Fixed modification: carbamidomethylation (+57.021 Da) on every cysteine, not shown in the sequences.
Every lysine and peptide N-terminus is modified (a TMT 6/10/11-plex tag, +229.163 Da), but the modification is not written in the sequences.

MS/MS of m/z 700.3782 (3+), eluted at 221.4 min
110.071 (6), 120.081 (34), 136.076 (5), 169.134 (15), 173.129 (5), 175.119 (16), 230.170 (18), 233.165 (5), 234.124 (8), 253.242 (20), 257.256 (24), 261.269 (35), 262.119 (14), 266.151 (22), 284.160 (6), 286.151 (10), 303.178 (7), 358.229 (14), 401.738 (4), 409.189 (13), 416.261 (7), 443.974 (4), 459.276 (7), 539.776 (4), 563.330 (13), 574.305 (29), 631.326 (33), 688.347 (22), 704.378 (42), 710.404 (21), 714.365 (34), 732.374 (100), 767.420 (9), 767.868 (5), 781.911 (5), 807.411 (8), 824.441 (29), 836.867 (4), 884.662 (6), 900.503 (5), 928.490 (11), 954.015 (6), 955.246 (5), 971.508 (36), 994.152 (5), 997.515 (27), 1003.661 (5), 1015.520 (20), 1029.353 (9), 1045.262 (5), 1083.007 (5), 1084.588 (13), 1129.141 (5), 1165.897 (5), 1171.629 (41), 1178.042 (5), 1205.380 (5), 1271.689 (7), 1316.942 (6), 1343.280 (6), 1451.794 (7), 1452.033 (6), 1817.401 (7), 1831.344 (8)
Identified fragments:
175.119,y1 +R
303.178,y2 +Q
416.261,y3 +I
563.330,y4 +F
710.404,y5 +F
824.441,y6 +N
971.508,y7 +F
1084.588,y8 +L
1171.629,y9 +S
358.229,b1 +Q
459.276,b2 +T
574.305,b3 +D
631.326,b4 +G
732.374,b5 +T
928.490,b7 +PV
1015.520,b8 +S
286.151,y2-NH3
807.411,y6-NH3
714.365,b5-H2O
997.515,b8-H2O
704.378,a5
900.503,a7
234.124,internal-FN-CO
262.119,internal-FN
266.151,internal-PVS-H2O
284.160,internal-PVS
409.189,internal-FNF
120.081,imm F
230.170,intact tag
Leading candidate: QTDGTPVSLFNFFIQR
Assignment confidence: confident, 99%
Formula: C94[13C]4H148N23[15N]O27 | Share of listed intensity explained: 69% | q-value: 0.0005 | Measured neutral mass: 2098.113 Da

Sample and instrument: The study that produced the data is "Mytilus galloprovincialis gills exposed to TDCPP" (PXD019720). The sample is from Mytilus galloprovincialis. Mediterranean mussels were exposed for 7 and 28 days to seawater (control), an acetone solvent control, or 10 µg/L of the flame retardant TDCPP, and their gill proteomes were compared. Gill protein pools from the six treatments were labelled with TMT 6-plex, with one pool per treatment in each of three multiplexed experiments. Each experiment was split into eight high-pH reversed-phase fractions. Cleavage enzyme: trypsin. Note that the instrument was LTQ Orbitrap Elite.